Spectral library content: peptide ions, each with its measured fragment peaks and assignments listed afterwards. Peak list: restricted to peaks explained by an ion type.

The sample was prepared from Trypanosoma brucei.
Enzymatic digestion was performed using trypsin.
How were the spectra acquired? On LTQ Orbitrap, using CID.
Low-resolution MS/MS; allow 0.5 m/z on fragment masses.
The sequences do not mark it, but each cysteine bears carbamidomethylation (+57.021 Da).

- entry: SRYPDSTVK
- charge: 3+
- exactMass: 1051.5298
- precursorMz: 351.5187
ProductMz,Relative,assignment
135.99,10,Y immonium
147.18,10,y1
217.72,7,y4^2
227.17,10,b2-NH3
244.16,33,b2
246.23,26,y2
252.65,16,b4^2
310.37,100,b5^2
314.81,57,y6-H2O^2
323.89,39,y6^2
395.27,39,b7-H2O^2
405.36,9,y7^2
407.22,67,b3
408.17,10,b3 isotope
434.28,61,y4
549.29,17,y5
619.38,9,b5
628.30,13,y6-H2O
629.21,5,y6-H2O isotope
Match confidence: near certain, 99%

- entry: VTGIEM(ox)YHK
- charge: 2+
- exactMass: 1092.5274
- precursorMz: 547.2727
ProductMz,Relative,assignment
201.19,7,b2
240.12,11,b3-H2O
343.22,11,a4
447.49,74,y3 or y7^2
482.34,14,b5-H2O
497.98,95,y8^2
538.27,100,precursor-H2O^2
594.35,19,y4
595.30,6,y4 isotope
705.45,5,y5-H2O
723.42,21,y5
724.58,4,y5 isotope
836.35,7,y6
893.39,50,y7
894.46,8,y7 isotope
947.43,10,b8
Match confidence: near certain, 99%